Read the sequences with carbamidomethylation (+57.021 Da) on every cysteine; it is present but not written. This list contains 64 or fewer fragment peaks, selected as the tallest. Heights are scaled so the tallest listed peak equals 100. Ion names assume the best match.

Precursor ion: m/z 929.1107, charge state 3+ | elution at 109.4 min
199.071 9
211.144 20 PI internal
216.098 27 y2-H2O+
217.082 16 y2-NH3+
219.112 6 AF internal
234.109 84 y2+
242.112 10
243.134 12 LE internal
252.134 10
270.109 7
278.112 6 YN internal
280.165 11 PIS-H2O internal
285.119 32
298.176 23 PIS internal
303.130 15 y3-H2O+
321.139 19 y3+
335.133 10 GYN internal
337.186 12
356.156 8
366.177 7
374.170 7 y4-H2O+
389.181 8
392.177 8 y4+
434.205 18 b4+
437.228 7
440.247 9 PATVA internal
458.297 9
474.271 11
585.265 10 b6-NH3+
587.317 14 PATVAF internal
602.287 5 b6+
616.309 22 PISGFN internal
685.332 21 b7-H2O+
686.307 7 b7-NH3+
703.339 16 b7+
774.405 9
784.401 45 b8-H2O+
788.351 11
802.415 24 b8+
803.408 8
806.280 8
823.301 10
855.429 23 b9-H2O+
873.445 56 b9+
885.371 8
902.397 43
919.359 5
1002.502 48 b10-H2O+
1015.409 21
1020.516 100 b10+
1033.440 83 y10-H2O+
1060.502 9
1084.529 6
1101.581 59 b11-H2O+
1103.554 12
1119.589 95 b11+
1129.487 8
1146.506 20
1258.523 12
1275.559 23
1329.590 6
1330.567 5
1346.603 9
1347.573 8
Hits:
1) VGYNPATVAFVPISGFNGDNMLEASTN (good, 90%)
Modifications: none | Calculated monoisotopic mass: 2784.3065 Da | Mass error: +1.4 ppm | Intensity explained: 71% | Protein: Elongation factor 1-alpha (TEF, Q09069) | Position in protein: 180-206 | Cleavage: one end was not made by the enzyme

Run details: Origin (species): Sordaria macrospora. Sample details: strain: R19027 (wild type); genotype: wild type; genome: PRJNA391581; material: mycelium; time: 7 days; medium: BMM liquid medium; method: trypsin digestion, pH 8. Enzyme used for proteolysis: trypsin.